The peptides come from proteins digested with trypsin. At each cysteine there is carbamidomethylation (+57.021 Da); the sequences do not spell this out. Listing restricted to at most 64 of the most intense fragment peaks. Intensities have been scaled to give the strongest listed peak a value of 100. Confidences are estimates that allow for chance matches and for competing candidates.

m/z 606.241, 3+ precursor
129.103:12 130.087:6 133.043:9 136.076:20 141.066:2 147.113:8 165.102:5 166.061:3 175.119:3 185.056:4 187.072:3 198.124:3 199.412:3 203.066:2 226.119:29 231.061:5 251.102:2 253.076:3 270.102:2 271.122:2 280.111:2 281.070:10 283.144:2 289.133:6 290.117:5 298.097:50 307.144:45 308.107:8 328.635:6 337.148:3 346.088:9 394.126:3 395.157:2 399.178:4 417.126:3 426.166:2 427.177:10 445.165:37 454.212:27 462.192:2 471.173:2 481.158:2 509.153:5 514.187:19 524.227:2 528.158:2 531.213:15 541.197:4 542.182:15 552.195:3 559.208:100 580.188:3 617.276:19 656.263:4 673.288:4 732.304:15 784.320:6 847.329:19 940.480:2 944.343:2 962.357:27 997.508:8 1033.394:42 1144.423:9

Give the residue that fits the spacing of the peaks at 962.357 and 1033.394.
That is a gap of 71.037, so it matches alanine (A) (residue mass 71.037).

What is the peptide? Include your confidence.
#1 CHFNPQADDDYFCK	very high, 99%

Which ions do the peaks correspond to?
| m/z | ion |
|---|---|
| 129.103 | y1-H2O |
| 130.087 | y1-NH3 |
| 133.043 | a1 |
| 136.076 | imm Y |
| 147.113 | y1 |
| 187.072 | internal AD |
| 198.124 | internal PQ-CO |
| 203.066 | internal DD-CO |
| 226.119 | internal PQ |
| 231.061 | internal DD |
| 270.102 | a2 |
| 280.111 | b4^2+ |
| 289.133 | y2-H2O |
| 290.117 | y2-NH3 |
| 298.097 | b2 |
| 307.144 | y2 |
| 308.107 | internal FC |
| 328.635 | b5^2+ |
| 346.088 | internal DDD |
| 394.126 | internal DDY |
| 399.178 | internal HFN |
| 417.126 | internal ADDD |
| 426.166 | internal DYF |
| 445.165 | b3 |
| 454.212 | y3 |
| 471.173 | internal YFC |
| 509.153 | internal DDDY |
| 531.213 | a4 |
| 541.197 | b4-H2O |
| 542.182 | b4-NH3 |
| 559.208 | b4 |
| 617.276 | y4 |
| 656.263 | b5 |
| 732.304 | y5 |
| 784.320 | b6 |
| 847.329 | y6 |
| 944.343 | y7-H2O |
| 962.357 | y7 |
| 1033.394 | y8 |
| 1144.423 | y9-NH3 |